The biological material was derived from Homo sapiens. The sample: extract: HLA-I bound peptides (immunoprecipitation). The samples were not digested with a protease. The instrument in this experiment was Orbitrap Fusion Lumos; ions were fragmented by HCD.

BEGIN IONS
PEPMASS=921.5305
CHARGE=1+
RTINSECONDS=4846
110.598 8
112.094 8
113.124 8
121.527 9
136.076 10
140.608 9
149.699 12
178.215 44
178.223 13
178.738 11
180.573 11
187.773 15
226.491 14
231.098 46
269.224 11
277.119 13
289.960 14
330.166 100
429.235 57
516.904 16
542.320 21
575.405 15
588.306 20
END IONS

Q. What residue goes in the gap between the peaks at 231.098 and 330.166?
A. Taking the difference yields 99.068, in agreement with valine (V), residue mass 99.068.

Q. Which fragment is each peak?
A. b2 231.098; b3 330.166; b4 429.235; b5 542.320; immonium Y 136.076

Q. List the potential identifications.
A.
- TEVVIYVV, probability 98%